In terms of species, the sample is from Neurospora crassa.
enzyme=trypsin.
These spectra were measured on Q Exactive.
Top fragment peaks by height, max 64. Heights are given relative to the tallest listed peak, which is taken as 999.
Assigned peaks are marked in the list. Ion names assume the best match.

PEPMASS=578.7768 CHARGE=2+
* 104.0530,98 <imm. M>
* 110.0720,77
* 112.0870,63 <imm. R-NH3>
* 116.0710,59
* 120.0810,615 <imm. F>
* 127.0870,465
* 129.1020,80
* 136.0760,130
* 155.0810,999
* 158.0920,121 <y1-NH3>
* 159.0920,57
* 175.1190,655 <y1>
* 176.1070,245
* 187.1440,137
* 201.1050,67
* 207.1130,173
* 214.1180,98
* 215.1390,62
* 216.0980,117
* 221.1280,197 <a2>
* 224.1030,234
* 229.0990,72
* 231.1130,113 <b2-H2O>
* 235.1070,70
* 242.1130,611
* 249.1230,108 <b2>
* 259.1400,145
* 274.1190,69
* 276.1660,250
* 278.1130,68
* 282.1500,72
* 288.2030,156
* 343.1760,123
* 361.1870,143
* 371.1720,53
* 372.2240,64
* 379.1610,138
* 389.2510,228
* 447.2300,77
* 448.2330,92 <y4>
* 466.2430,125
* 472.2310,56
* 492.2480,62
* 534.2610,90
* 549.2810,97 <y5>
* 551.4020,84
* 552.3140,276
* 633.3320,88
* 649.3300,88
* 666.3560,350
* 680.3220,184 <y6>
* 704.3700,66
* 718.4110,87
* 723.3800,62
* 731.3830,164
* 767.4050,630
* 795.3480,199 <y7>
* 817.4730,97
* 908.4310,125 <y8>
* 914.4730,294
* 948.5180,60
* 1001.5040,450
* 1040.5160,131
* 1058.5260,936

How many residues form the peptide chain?
Number of residues: 10.

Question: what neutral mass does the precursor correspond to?
That works out to 1155.539 Da: (m/z − 1.00728) × 2.

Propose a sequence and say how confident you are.
1) FTIDMTAMAR: 99%

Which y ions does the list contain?
y1, y4, y5, y6, y7 and y8.

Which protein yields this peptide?
Heat shock protein hsp98 (hsp98, P31540), residues 182 to 191.

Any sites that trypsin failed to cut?
None present.